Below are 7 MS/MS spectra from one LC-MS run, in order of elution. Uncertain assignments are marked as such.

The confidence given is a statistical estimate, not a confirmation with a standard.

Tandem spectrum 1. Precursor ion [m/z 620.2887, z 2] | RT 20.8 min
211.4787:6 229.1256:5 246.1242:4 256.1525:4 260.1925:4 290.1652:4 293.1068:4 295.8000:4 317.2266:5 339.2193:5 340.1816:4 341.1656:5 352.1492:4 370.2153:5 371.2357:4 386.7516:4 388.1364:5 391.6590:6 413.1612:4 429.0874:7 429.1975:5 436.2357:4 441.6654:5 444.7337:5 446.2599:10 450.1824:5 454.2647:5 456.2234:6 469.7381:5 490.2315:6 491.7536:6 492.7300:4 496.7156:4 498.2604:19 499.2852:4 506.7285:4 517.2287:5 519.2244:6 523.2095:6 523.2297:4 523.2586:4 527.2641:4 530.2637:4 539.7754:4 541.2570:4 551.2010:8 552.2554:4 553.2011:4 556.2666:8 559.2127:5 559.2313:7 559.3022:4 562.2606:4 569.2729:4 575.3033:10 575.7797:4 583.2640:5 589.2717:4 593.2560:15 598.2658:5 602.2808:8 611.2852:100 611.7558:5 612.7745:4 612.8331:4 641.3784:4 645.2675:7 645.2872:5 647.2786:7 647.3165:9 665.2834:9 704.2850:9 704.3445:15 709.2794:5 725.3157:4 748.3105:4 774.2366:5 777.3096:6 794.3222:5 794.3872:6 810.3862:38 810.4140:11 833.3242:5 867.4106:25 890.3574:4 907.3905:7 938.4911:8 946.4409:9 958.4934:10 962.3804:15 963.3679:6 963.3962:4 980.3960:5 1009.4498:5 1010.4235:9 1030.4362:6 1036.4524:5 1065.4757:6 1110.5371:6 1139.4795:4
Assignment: EDKYEEE(cam)IK
Match confidence: good
Molecular formula: C53H82N12O22
Cleavages seen: 7 of 8
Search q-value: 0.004
Observed mass: 1238.563 Da
Fragment ions:
* 611.2852 = prec-H2O++
* 867.4106 = y6
* 498.2604 = y7++
* 704.3445 = y5
* 962.3804 = b7-H2O
* 575.3033 = y4
* 446.2599 = y3
* 665.2834 = b5
* 647.2786 = b5-H2O
* 1110.5371 = y8
* 963.3679 = b7-NH3
* 794.3222 = b6
* 980.3960 = b7
* 429.1975 = internal EE(cam)I
* 260.1925 = y2

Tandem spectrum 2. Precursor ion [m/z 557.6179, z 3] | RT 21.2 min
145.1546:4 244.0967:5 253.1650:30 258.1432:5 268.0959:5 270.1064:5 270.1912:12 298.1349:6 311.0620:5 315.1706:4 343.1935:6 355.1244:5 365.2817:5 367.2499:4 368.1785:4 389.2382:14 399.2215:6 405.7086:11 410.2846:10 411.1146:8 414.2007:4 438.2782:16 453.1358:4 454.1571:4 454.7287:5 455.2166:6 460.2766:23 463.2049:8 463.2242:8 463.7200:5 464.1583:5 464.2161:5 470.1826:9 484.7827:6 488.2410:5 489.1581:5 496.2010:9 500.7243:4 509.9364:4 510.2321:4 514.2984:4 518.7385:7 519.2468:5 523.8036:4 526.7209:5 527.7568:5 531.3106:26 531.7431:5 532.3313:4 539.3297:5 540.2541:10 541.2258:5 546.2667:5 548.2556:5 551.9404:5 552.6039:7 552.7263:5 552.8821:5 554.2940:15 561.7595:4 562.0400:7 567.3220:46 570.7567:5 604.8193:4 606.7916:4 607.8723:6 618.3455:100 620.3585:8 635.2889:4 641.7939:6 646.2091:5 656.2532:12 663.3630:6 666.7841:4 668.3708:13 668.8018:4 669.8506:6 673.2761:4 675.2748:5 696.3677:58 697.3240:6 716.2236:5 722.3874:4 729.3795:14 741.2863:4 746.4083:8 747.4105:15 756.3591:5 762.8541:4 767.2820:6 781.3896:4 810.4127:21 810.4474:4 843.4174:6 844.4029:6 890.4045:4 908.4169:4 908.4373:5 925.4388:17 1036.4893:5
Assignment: LRPAEENDQSAALEK
Match confidence: firm
Molecular formula: C69H115N21O27
Cleavages seen: 12 of 14
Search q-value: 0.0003
Species: Homo sapiens
Observed mass: 1669.832 Da
Fragment ions:
* 618.3455 = y6
* 696.3677 = b6
* 567.3220 = b5
* 253.1650 = b2-NH3
* 531.3106 = y5
* 460.2766 = y4
* 810.4127 = b7
* 925.4388 = b8
* 438.2782 = b4
* 729.3795 = y7-NH3
* 389.2382 = y3
* 668.3708 = a6
* 270.1912 = b2
* 656.2532 = internal PAEEND
* 405.7086 = b7++
* 410.2846 = a4
* 746.4083 = y7
* 463.2242 = b8++
* 518.7385 = b9-NH3++
* 843.4174 = y8-H2O
* 844.4029 = y8-NH3
* 641.7939 = b12++
* 488.2410 = y9++
* 551.9404 = prec-NH3+++
* 258.1432 = y2-H2O
* 570.7567 = b10++
* 1036.4893 = b9-NH3
* 541.2258 = internal PAEEN
* 539.3297 = a5
* 367.2499 = b3
* 561.7595 = b10-H2O++
* 908.4169 = b8-NH3
* 762.8541 = b14++

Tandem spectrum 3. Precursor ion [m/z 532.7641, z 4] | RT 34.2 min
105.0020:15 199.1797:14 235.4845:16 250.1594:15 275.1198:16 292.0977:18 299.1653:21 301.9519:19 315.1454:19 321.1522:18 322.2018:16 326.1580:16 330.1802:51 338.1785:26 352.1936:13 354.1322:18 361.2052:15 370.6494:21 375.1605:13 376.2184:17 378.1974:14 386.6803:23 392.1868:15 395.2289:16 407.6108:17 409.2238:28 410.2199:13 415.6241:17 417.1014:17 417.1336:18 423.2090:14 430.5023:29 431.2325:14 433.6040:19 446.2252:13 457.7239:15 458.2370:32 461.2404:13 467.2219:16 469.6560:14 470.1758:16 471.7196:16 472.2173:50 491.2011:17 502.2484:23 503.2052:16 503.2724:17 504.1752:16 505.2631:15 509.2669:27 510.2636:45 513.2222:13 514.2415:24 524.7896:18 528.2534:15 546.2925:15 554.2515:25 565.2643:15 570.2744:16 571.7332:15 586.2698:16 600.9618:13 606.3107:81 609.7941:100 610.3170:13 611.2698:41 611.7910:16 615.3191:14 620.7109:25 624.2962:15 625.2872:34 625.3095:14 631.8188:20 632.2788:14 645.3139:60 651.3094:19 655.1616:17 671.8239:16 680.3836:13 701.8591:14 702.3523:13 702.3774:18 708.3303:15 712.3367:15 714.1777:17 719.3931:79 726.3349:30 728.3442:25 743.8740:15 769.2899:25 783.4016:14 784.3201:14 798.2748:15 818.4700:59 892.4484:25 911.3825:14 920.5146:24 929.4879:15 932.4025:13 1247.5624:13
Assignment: RHEMPPH(cam)IYAITDTAYR
Match confidence: tentative
Runners-up: RHEM(cam)PPHIYAITDTAYR [speculative]
Observed mass: 2127.027 Da
Fragment ions for the first candidate:
* 609.7941 = b9++
* 645.3139 = b10++
* 510.2636 = y4
* 625.2872 = y5
* 726.3349 = y6
* 409.2238 = y3
* 338.1785 = y2
* 892.4484 = y8-H2O
* 554.2515 = b4
* 651.3094 = b5
* 321.1522 = y2-NH3
* 326.1580 = b5++
* 471.7196 = b7++
* 392.1868 = y3-NH3
* 743.8740 = b12-NH3++
* 528.2534 = b8++
* 708.3303 = y6-H2O
* 701.8591 = b11++
* 423.2090 = b3

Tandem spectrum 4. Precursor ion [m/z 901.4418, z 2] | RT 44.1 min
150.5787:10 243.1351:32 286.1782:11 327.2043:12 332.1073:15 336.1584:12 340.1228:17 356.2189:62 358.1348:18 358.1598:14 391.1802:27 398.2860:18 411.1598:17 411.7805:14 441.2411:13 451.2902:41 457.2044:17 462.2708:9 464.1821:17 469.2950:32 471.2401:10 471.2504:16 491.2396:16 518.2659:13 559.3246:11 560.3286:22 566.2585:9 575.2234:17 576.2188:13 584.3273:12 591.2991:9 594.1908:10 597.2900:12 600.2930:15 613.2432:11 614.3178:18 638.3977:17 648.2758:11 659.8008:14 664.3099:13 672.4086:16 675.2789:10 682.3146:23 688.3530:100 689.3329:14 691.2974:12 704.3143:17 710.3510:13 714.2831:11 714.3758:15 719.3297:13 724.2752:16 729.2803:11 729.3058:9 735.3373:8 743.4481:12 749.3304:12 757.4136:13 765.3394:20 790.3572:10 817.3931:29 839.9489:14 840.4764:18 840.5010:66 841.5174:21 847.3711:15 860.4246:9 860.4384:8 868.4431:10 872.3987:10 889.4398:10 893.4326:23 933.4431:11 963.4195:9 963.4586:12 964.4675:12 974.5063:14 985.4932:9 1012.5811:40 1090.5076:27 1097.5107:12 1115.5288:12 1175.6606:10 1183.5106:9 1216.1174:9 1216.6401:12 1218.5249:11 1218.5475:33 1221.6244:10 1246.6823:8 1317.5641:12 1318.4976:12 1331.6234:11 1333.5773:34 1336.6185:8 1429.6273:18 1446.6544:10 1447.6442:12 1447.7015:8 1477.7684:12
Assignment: EIILDESNAEPLSEDK
Match confidence: firm
Molecular formula: C76H124N18O32
Cleavages seen: 8 of 15
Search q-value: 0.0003
Species: Homo sapiens
Observed mass: 1800.869 Da
Fragment ions:
* 688.3530 = y6
* 356.2189 = b3
* 451.2902 = b4-H2O
* 1333.5773 = y12
* 1218.5475 = y11
* 469.2950 = b4
* 243.1351 = b2
* 817.3931 = y7
* 391.1802 = y3
* 1429.6273 = y13-NH3
* 332.1073 = internal DES
* 358.1598 = internal LDE
* 1097.5107 = b10-NH3
* 584.3273 = b5
* 1446.6544 = y13
* 591.2991 = y5
* 985.4932 = b9

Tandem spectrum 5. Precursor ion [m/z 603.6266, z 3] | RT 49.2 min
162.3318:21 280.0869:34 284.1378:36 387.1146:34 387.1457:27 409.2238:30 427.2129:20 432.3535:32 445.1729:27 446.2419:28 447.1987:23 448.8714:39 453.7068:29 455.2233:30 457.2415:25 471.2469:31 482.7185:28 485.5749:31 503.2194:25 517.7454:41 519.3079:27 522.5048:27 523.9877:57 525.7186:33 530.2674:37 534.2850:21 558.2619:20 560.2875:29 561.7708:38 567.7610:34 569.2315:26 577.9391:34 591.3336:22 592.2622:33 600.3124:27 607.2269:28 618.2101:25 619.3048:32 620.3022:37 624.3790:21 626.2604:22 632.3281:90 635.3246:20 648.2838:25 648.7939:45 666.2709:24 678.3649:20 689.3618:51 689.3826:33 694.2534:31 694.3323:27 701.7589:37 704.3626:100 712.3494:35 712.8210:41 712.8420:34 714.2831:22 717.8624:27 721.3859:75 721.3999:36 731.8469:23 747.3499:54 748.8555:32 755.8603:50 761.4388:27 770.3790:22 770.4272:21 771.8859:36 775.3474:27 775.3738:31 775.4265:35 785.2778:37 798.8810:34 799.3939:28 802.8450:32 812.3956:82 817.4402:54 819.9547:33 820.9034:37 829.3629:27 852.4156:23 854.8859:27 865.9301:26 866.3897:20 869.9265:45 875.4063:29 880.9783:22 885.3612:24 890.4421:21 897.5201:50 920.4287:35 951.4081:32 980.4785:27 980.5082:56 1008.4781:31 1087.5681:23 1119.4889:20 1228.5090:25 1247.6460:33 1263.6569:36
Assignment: ANISC(cam)PWYLPWHHK
Match confidence: firm
Molecular formula: C86H117N23O19S
Cleavages seen: 7 of 13
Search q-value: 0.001
Species: Homo sapiens
Observed mass: 1807.858 Da
Fragment ions:
* 704.3626 = y5
* 632.3281 = y9++
* 812.3956 = y12++
* 980.5082 = y7
* 747.3499 = y11-NH3++
* 817.4402 = y6
* 755.8603 = y11++
* 1263.6569 = y9
* 712.3494 = y10++
* 409.2238 = y6++
* 829.3629 = b7
* 626.2604 = b6-NH3

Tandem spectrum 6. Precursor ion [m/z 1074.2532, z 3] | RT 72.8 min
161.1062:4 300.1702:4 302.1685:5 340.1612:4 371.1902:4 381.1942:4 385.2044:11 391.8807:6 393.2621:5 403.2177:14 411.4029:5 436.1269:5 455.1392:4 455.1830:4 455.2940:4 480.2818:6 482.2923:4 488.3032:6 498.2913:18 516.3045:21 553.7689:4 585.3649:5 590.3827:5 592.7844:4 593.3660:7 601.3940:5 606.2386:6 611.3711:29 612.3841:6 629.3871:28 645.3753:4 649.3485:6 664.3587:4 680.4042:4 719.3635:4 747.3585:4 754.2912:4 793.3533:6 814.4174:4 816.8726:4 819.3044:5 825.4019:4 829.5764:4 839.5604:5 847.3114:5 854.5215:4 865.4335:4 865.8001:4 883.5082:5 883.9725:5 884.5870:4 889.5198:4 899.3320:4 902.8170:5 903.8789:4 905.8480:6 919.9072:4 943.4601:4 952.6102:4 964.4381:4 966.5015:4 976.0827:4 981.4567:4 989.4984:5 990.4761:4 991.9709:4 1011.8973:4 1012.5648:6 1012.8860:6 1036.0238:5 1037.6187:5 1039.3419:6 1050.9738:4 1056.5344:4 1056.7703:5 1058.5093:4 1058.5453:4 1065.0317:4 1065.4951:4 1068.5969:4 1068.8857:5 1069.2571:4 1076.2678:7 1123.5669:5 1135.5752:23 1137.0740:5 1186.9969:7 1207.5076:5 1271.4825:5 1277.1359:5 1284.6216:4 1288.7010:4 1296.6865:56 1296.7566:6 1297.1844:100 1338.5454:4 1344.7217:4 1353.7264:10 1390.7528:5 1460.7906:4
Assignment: STLTLIPLLGVHEVVFAFVTDEH(cam)AQGTLR
Match confidence: speculative
Runners-up: STLTLIPLLGVHEVVFAFVTDE(cam)HAQGTLR [speculative]; STLTLIPLLGVHEVVFAFVTD(cam)EHAQGTLR [speculative]
Observed mass: 3219.738 Da
Fragment ions for the first candidate:
* 1297.1844 = y23++ M+1
* 1296.6865 = y23++
* 611.3711 = b6-H2O
* 629.3871 = b6
* 516.3045 = b5
* 498.2913 = b5-H2O
* 403.2177 = b4
* 385.2044 = b4-H2O
* 302.1685 = b3
* 601.3940 = a6
* 865.4335 = y15-H2O++
* 1288.7010 = b23++
* 592.7844 = y10++
* 1344.7217 = y24-NH3++
* 645.3753 = y6
* 952.6102 = b9
* 1065.4951 = y9-H2O

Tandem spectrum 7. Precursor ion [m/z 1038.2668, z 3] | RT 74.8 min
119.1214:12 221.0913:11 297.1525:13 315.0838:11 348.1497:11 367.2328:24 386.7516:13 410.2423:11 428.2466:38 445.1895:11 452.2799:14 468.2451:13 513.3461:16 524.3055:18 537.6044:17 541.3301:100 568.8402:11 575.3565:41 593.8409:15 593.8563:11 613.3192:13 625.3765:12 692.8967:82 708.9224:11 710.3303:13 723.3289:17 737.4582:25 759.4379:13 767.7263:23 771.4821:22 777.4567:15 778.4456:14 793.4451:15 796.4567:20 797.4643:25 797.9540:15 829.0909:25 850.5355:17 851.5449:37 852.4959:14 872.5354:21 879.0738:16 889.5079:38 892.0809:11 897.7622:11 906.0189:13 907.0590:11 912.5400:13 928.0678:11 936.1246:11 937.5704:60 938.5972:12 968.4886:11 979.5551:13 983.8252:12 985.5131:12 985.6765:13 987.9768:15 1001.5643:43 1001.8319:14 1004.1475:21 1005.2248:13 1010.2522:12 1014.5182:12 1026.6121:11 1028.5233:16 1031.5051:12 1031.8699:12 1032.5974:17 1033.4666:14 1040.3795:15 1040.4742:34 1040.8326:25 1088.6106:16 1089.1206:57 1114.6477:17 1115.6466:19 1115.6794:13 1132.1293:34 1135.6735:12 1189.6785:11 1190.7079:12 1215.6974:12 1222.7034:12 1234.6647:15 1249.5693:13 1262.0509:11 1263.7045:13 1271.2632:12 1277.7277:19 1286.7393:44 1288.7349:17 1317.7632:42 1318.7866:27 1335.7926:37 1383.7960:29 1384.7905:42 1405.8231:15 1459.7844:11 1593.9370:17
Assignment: (cam)-LGSLLPVLSPTSLPSPLPATLETPVPAFLK
Match confidence: fair
Observed mass: 3111.779 Da
Fragment ions:
* 541.3301 = b5
* 937.5704 = b9
* 1286.7393 = y12
* 1001.5643 = y9
* 1317.7632 = b13-H2O
* 1384.7905 = y13 M+1
* 575.3565 = y5
* 889.5079 = y17++
* 428.2466 = b4
* 1335.7926 = b13
* 1132.1293 = y22++
* 1383.7960 = y13
* 797.4643 = y15++
* 737.4582 = b7
* 771.4821 = y7
* 872.5354 = y8
* 1115.6466 = y10 M+1
* 1277.7277 = y25-H2O++
* 1032.5974 = prec-NH3+++
* 850.5355 = b8
* 1593.9370 = y15
* 1114.6477 = y10
* 1088.6106 = y21++
* 297.1525 = b3-H2O
* 613.3192 = internal PATLET
* 1215.6974 = y11
* 1135.6735 = b11
* 1222.7034 = b12
* 410.2423 = b4-H2O

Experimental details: Derived from Homo sapiens. FreeStyle 293-F lysates; anti-FLAG (or streptavidin) enrichment on AssayMap Bravo; reduction, alkylation, trypsin/Lys-C digest; nanoElute C18 80 min gradient on timsTOF Pro, DDA-PASEF and DIA-PASEF; Mascot search and Skyline quantification. The sample: strain: FreeStyle 293-F; material: cells; treatment: vehicle (DMSO); time: 10 min. Cleaved with trypsin.